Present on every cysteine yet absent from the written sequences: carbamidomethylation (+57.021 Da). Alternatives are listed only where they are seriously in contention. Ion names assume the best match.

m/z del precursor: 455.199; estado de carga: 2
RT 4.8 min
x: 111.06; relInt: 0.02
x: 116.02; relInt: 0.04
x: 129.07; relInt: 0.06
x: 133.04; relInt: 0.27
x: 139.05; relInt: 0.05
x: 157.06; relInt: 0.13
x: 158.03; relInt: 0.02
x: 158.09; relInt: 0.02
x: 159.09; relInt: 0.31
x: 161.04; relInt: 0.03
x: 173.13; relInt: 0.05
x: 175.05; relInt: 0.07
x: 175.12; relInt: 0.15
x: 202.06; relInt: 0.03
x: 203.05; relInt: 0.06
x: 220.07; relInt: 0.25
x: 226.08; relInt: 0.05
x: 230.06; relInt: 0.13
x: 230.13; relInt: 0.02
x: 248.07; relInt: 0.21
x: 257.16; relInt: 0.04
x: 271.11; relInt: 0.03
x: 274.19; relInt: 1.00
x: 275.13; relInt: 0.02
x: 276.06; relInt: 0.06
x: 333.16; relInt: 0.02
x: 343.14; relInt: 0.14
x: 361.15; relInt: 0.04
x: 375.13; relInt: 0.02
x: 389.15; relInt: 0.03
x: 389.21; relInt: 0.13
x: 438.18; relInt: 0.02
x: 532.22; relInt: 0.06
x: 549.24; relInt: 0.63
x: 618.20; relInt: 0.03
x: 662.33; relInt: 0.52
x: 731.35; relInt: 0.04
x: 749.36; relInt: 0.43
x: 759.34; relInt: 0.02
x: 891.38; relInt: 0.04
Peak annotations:
175.12 y1
274.19 y2
389.21 y3
549.24 y4
275.13 y4 2+
662.33 y5
749.36 y6
248.07 b2
361.15 b3
158.09 y1-NH3
257.16 y2-NH3
532.22 y4-NH3
731.35 y6-H2O
230.06 b2-H2O
343.14 b3-H2O
618.20 b5-H2O
133.04 a1
220.07 a2
333.16 a3
276.06 int. CD
375.13 int. CDV
389.15 int. ICD
Best match: CSICDVR, 0.99
PTMs: only the fixed ones | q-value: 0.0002 | Stretches of unproven order: none

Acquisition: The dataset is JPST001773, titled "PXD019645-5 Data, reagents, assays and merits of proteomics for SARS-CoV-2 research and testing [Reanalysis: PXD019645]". For digestion, trypsin was used. Tandem mass spectra were obtained on Orbitrap Fusion Lumos.